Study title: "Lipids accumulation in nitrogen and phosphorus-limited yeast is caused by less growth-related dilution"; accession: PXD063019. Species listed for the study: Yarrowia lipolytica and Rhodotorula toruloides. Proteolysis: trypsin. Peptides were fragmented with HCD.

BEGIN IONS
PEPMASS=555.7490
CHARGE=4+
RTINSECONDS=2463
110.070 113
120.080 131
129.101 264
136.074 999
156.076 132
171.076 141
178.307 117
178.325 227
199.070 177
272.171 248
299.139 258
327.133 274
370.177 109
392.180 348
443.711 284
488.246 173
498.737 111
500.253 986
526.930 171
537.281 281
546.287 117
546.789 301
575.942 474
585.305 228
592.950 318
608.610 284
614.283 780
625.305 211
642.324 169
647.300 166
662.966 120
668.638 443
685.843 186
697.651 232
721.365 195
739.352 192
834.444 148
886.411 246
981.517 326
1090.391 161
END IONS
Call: ESYDM(ox)HASNGILFNHESPR
Probability: 99%
Mods: oxidation on M5
Calculated monoisotopic mass: 2218.9702 Da
Precursor mass error: -1.5 ppm
Matched intensity: 64%
Bond coverage: 15 of 18
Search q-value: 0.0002
Assigned peaks: 272.171 [y2], 488.246 [y4], 625.305 [y5], 739.352 [y6], 370.177 [y6(2+)], 886.411 [y7], 443.711 [y7(2+)], 500.253 [y8(2+)], 585.305 [y10(2+)], 642.324 [y11(2+)], 685.843 [y12(2+)], 721.365 [y13(2+)], 526.930 [y14(3+)], 575.942 [y15(3+)], 614.283 [y16(3+)], 668.638 [y17(3+)], 697.651 [y18(3+)], 199.070 [b2-18], 1090.391 [b10-18], 110.070 [imm H], 120.080 [imm F], 136.074 [imm Y]